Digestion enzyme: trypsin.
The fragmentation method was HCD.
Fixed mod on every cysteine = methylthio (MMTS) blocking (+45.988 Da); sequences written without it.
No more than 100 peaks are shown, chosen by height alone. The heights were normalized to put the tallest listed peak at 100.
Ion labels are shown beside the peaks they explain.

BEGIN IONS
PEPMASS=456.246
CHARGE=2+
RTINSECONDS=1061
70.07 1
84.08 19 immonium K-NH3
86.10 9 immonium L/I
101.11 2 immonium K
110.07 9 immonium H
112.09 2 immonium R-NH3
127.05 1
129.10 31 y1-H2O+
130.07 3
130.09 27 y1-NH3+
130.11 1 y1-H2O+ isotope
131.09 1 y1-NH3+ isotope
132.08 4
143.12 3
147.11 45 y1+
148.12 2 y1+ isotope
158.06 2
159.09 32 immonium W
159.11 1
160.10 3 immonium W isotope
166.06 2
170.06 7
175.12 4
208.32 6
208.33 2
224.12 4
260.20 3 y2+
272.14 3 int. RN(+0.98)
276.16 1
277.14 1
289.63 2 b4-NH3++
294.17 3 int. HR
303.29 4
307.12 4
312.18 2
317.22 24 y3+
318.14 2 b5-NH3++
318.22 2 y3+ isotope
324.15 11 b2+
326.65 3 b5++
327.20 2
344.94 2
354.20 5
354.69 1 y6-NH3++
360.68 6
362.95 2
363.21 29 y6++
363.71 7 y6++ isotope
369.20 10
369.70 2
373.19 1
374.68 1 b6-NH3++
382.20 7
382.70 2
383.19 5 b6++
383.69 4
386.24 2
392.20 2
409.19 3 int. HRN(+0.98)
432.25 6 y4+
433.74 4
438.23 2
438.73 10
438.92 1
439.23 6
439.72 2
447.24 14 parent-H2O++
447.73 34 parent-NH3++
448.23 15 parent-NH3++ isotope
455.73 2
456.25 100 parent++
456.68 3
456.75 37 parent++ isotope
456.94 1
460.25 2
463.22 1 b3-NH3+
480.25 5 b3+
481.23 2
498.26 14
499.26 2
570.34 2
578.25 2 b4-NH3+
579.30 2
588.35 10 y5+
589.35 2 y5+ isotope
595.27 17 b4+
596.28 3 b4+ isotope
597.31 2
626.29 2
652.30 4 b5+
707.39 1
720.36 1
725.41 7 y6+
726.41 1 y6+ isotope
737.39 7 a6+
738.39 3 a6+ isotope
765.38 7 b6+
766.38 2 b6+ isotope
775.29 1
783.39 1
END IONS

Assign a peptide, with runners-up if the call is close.
WHRN(+0.98)GIK
Reliability: 0.99

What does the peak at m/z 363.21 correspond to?
It is y6++ at m/z 363.21: the last 6 residues (HRNGIK), charge 2+.

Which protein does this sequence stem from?
Large ribosomal subunit protein eL29 (Rpl29, P47915), residues 16 to 22; the same sequence is also encoded elsewhere (other genes: 1).

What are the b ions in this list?
b2, b3, b4, b5 and b6.

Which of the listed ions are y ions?
y1, y2, y3, y4, y5 and y6.